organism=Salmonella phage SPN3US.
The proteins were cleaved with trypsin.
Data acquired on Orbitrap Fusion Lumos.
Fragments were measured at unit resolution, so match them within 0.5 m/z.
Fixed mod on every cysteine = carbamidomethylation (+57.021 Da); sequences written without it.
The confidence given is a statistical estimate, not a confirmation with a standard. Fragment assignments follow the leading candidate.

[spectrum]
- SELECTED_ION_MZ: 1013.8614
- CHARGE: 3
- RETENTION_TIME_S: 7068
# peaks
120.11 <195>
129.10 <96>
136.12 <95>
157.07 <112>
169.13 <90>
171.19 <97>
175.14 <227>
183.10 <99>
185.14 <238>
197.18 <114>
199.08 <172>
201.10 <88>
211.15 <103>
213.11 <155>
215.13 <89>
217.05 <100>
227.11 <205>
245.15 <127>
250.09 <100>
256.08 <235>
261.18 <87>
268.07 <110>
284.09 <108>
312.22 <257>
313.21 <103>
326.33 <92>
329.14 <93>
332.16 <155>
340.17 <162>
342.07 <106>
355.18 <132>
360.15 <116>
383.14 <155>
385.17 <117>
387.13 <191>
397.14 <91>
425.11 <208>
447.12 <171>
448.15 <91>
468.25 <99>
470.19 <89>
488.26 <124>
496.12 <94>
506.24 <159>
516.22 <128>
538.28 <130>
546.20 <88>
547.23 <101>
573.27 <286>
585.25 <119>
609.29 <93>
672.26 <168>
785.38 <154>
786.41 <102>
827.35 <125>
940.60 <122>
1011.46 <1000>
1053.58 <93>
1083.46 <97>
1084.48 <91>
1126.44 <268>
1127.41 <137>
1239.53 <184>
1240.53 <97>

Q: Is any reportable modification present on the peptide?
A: Nope.

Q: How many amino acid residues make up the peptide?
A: Length: 28 residues.

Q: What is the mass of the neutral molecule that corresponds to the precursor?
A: Take the m/z, subtract 1.00728, multiply what remains by 3, and you get 3038.562 Da.

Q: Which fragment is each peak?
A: y1 175.14, y5 573.27, y6 672.26, y7 785.38, y9 1011.46, y9++ 506.24, y10 1126.44, y11 1239.53, b2 185.14, b3 256.08, b8 827.35, b9 940.60, b10 1053.58, a2 or y1-H2O 157.07, y3 or b4 387.13, y4 or b5 516.22, immonium F 120.11, y10 13C 1127.41, y11 13C 1240.53

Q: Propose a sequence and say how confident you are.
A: ALAMEPDVLLFDEPTSALDPELVGEVLR (prob. 0.99)